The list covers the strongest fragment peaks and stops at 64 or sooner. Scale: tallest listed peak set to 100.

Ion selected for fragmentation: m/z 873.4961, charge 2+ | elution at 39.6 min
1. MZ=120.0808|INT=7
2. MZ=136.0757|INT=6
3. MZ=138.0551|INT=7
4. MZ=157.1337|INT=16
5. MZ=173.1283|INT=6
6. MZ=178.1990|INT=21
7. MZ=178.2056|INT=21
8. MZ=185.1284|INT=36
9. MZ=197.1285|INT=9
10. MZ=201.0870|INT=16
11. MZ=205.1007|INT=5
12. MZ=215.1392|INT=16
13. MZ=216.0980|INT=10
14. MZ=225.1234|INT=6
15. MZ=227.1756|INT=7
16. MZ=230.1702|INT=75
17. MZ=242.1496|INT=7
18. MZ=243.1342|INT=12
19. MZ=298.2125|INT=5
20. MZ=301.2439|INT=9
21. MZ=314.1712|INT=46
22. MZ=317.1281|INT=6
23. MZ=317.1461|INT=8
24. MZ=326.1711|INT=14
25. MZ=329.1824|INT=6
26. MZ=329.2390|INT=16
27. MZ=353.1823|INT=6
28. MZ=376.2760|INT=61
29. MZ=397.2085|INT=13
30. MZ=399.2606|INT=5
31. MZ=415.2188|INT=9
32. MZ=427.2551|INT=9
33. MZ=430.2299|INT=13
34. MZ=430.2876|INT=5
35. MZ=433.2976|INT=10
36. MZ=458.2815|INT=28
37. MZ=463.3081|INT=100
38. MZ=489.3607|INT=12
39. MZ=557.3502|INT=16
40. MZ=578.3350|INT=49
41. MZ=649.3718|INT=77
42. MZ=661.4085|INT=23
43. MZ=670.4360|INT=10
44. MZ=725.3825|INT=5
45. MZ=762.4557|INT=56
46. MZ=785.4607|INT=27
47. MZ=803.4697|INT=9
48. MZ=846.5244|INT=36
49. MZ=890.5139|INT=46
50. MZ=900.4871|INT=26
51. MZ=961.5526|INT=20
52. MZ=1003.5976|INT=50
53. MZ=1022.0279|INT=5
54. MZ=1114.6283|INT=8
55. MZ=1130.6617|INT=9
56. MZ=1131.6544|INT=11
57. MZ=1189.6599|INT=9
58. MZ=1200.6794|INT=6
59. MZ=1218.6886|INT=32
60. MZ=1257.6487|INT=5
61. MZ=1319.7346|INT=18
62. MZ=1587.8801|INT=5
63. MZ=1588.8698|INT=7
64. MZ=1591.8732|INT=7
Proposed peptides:
1. IAELTSQLQLADSK[+229.1629] 99%
Modified residues: a TMT 6/10/11-plex tag on K14
Chemical formula: C73[13C]4H133N18[15N]O26
Calculated monoisotopic mass: 1744.9774 Da
Explained intensity: 66%
Protein: Protein phosphatase 1 regulatory subunit 21 (Ppp1r21, Q3TDD9)
Taxon: Mus musculus
Residues the ladder does not order: I1-A2
Fragment ions:
- a(2)+, 157.1337
- b(2)+, 185.1284
- LT-H2O internal, 197.1285
- AE internal, 201.0870
- LT internal, 215.1392
- SQ internal, 216.0980
- EL-H2O internal, 225.1234
- intact tag, 230.1702
- QL internal, 242.1496
- EL internal, 243.1342
- b(3)+, 314.1712
- TSQ internal, 317.1461
- SQL internal, 329.1824
- y(1)+, 376.2760
- a(4)+, 399.2606
- AELT internal, 415.2188
- b(4)+, 427.2551
- LTSQ internal, 430.2299
- y(2)+, 463.3081
- y(3)+, 578.3350
- y(4)+, 649.3718
- b(7)-H2O+, 725.3825
- y(5)+, 762.4557
- y(6)+, 890.5139
- y(7)+, 1003.5976
- y(8)-NH3+, 1114.6283
- y(8)+, 1131.6544
- y(9)-H2O+, 1200.6794
- y(9)+, 1218.6886
- y(10)+, 1319.7346

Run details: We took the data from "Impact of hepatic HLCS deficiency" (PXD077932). Sample species: Mus musculus. Sample details: run type: fraction series; material: liver; genotype: Hlcs floxed; time: 24 h fasted; tmt mix: eGFP-injected control and iCre-injected Hlcs liver knockout; fraction: 1. Proteins were proteolysed with trypsin. Peptides were fragmented with HCD and the spectra were recorded on Orbitrap Fusion Lumos.